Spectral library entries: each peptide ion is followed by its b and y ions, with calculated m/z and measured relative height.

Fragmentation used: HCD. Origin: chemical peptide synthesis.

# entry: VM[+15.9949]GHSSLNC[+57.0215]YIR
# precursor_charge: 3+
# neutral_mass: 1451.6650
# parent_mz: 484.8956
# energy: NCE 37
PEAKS
175.119: 91 y1
221.099: 10 b4++
247.111: 6 b2
264.615: 11 b5++
288.203: 67 y2
308.131: 4 b6++
441.191: 25 b4
451.266: 76 y3
528.224: 12 b5
575.277: 10 y9++
611.297: 100 y4
615.255: 21 b6
725.340: 94 y5
728.340: 10 b7
838.424: 22 y6
842.383: 4 b8
925.456: 32 y7
1012.488: 48 y8
1149.547: 3 y9
//

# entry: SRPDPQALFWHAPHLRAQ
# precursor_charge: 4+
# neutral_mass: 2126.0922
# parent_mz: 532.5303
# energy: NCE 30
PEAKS
147.076: 1 y1
218.114: 1 y2
228.614: 3 b4++
244.140: 11 b2
277.140: 13 b5++
310.507: 1 y8+++
312.682: 4 y5++
341.169: 25 b6++
361.209: 4 y6++
372.533: 4 y9+++
374.215: 6 y3
376.688: 19 b7++
396.727: 5 y7++
421.556: 10 y10+++
433.230: 4 b8++
456.220: 100 b4
459.251: 10 y11+++
465.257: 45 y8++
482.930: 2 y12+++
487.299: 7 y4
506.764: 1 b9++
553.273: 15 b5
557.967: 7 y14+++
558.297: 45 y9++
585.302: 2 b15+++
624.358: 6 y5
631.831: 64 y10++
637.336: 1 b16+++
668.333: 1 b11++
681.331: 34 b6
688.373: 40 y11++
703.852: 1 b12++
721.410: 90 y6
723.891: 43 y12++
752.369: 41 b7
752.378: 41 b13++
787.921: 3 y13++
792.448: 42 y7
865.453: 8 b8
929.506: 16 y8
1012.521: 2 b9
1115.586: 3 y9
1262.654: 1 y10
//

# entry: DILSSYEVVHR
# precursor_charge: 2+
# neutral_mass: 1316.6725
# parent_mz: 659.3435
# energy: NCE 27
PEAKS
175.119: 13 y1
229.118: 82 b2
312.178: 17 y2
342.202: 28 b3
401.714: 2 y6++
411.246: 16 y3
429.234: 10 b4
445.230: 8 y7++
488.746: 25 y8++
510.315: 15 y4
516.266: 1 b5
545.288: 69 y9++
601.830: 4 y10++
639.357: 23 y5
679.330: 2 b6
802.421: 31 y6
808.372: 3 b7
889.453: 45 y7
907.441: 2 b8
976.485: 100 y8
1006.509: 1 b9
1089.569: 38 y9
1143.568: 3 b10
//

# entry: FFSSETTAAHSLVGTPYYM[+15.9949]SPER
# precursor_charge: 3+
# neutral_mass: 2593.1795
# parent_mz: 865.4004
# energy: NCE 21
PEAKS
295.144: 30 b2
382.176: 7 b3
488.246: 7 y4
529.734: 100 y8++
580.258: 14 y9++
635.282: 5 y5
640.301: 11 b12++
689.836: 12 b13++
718.346: 9 b14++
768.870: 26 b15++
798.345: 11 y6
897.928: 6 y16++
948.451: 9 y17++
998.975: 24 y18++
1058.461: 72 y8
1063.497: 13 y19++
1107.013: 15 y20++
1150.529: 96 y21++
1159.509: 12 y9
1216.530: 28 y10
1224.063: 8 y22++
1279.595: 8 b12
1378.664: 9 b13
1536.733: 20 b15
//

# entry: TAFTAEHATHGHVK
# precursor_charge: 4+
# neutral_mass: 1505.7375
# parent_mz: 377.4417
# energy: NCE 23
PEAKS
147.113: 7 y1
173.092: 28 b2
192.124: 3 y3++
246.181: 4 y2
289.164: 3 y5++
296.160: 4 y8+++
362.853: 5 y10+++
396.535: 17 y11+++
443.736: 14 y8++
445.558: 87 y12+++
469.237: 14 y13+++
508.257: 10 y9++
543.776: 70 y10++
594.299: 100 y11++
667.834: 4 y12++
678.368: 4 y6
//

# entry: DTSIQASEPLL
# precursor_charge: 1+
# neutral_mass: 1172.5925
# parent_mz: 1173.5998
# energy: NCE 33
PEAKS
132.102: 1 y1
217.082: 23 b2
245.186: 28 y2
304.114: 28 b3
342.239: 100 y3
417.198: 25 b4
471.281: 7 y4
545.257: 19 b5
616.294: 31 b6
703.326: 6 b7
757.409: 2 y7
832.368: 3 b8
//

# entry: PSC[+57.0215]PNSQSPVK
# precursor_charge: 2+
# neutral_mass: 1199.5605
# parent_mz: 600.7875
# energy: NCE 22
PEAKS
147.113: 8 y1
185.092: 17 b2
246.181: 1 y2
343.234: 8 y3
345.123: 45 b3
428.730: 2 y8++
430.266: 8 y4
508.745: 74 y9++
552.261: 9 y10++
558.325: 2 y5
643.250: 2 b6
645.357: 3 y6
759.400: 3 y7
771.309: 4 b7
856.452: 100 y8
858.341: 5 b8
1016.483: 25 y9
1054.462: 9 b10
1103.515: 17 y10
//

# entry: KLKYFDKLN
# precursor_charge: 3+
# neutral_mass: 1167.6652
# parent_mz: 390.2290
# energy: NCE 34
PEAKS
133.061: 100 y1
242.186: 62 b2
245.137: 6 y4++
246.145: 21 y2
370.281: 7 b3
374.240: 31 y3
398.224: 7 b6++
462.271: 3 b7++
464.250: 29 y7++
489.267: 62 y4
520.792: 11 y8++
533.345: 3 b4
636.335: 34 y5
680.413: 3 b5
795.440: 27 b6
799.398: 39 y6
923.535: 3 b7
927.493: 4 y7
//

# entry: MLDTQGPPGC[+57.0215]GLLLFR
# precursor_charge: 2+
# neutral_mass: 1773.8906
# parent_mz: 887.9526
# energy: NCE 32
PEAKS
175.119: 9 y1
245.132: 15 b2
322.187: 14 y2
360.159: 18 b3
435.271: 12 y3
461.206: 11 b4
516.787: 6 y9++
548.355: 8 y4
565.313: 57 y10++
589.265: 4 b5
593.824: 5 y11++
646.286: 6 b6
661.440: 2 y5
708.377: 1 y13++
718.461: 13 y6
743.339: 1 b7
878.492: 6 y7
935.513: 11 y8
1032.566: 33 y9
1129.619: 71 y10
1186.640: 100 y11
1314.699: 14 y12
1415.746: 6 y13
1530.773: 7 y14
//

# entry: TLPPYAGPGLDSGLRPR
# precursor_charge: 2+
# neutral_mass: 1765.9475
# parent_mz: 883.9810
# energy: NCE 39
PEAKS
175.119: 79 y1
215.139: 57 b2
272.172: 48 y2
534.301: 23 y10++
598.331: 18 y12++
685.410: 69 y6
728.389: 66 y14++
776.915: 100 y15++
1067.596: 21 y10
//

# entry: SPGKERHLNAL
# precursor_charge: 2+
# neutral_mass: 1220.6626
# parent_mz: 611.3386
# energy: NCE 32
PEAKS
185.092: 22 b2
203.139: 8 y2
242.114: 7 b3
317.182: 8 y3
453.251: 24 b8++
490.785: 8 y8++
510.273: 100 b9++
519.296: 43 y9++
545.791: 66 b10++
567.325: 12 y5
567.823: 78 y10++
655.352: 11 b6
723.426: 21 y6
792.411: 21 b7
852.469: 47 y7
905.495: 31 b8
980.564: 20 y8
1037.585: 53 y9
//

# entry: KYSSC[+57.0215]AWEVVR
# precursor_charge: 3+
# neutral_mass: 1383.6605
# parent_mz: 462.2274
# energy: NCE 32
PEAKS
175.119: 28 y1
187.132: 1 y3++
274.187: 15 y2
292.166: 4 b2
313.634: 1 b5++
344.692: 2 y5++
373.256: 51 y3
379.198: 3 b3
380.211: 1 y6++
442.192: 1 b7++
466.230: 5 b4
502.298: 100 y4
626.260: 12 b5
688.378: 41 y5
697.297: 25 b6
759.415: 8 y6
883.377: 4 b7
919.445: 1 y7
1012.419: 1 b8
//

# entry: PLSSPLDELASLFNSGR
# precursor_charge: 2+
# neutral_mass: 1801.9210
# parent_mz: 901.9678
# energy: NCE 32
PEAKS
175.119: 19 y1
211.144: 87 b2
298.176: 56 b3
319.172: 9 y3
385.208: 37 b4
433.215: 20 y4
580.284: 25 y5
595.345: 8 b6
693.368: 19 y6
709.867: 64 y13++
710.372: 100 b7
753.383: 19 y14++
780.400: 30 y7
851.437: 43 y8
964.521: 57 y9
1093.564: 66 y10
1208.591: 99 y11
1321.675: 18 y12
1418.727: 68 y13
1592.792: 26 y15
//